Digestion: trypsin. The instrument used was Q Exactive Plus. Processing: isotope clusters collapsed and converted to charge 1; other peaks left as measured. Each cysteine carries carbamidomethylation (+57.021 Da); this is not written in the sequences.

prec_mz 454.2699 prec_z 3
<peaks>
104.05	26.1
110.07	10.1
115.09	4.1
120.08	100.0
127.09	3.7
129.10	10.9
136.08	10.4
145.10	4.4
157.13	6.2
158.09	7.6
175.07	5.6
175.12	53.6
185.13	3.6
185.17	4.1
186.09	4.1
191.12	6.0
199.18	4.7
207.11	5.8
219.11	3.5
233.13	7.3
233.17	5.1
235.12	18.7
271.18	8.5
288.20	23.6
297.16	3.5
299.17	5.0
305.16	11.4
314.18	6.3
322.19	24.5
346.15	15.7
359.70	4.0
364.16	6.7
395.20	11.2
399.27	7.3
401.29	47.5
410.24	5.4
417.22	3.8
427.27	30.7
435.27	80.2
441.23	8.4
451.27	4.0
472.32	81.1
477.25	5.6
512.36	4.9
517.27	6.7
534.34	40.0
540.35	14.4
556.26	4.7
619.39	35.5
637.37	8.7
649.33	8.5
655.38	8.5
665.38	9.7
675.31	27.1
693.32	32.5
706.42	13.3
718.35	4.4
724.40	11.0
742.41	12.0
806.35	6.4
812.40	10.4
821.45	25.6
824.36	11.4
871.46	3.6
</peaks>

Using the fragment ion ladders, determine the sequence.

Precursor (3+) at m/z 454.2699: neutral mass 1359.788 Da.

y series, C-terminal residue first, counted from water plus a proton (19.018):
y1 175.12: +156.10 = R
y2 288.20: +113.08 = L/I
y3 401.29: +113.09 = L/I
y4 472.32: +71.03 = A
y5 619.39: +147.07 = F
y6 706.42: +87.03 = S
y7 821.45: +115.03 = a mass that would fit D
Beyond the last y ion, up to the whole peptide (MH+): 539.35 = a gap (residues unknown)

Series: b; read from: N-terminus; start: a proton (1.007):
b? 314.18: +313.17 = a gap (residues unknown)
b? 427.27: +113.09 = L/I
b? 540.35: +113.08 = L/I
b? 655.38: +115.03 = a mass that would fit D
b? 742.41: +87.03 = S

Result: [313.17 Da]LL[115.03 Da]SFALLR, incomplete where a mass is shown. L stands for leucine or isoleucine, which have the same mass.

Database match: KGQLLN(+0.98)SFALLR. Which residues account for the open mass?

313.17 = KGQ (calculated 313.175)
115.03 = N(+0.98) (calculated 115.027)
The whole peptide comes to 1359.787 Da, against 1359.788 measured.

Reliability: high, 99%
Ions assigned: imm F 120.08 | y4 472.32 | y1 175.12 | y3 401.29 | y5 619.39 | b4 427.27 | y7 821.45 | y2 288.20 | b5 540.35 | y6 706.42 | b7 742.41 | b7-18 724.40 | b6-18 637.37 | y2-17 271.18 | b6 655.38 | y1-17 158.09 | a4 399.27 | b3 314.18 | internal AL-28 157.13 | internal FA-28 191.12 | b4-17 410.24 | internal GQL 299.17 | a5 512.36 | internal GQ 186.09 | internal AL 185.13 | internal FA 219.11 | b3-17 297.16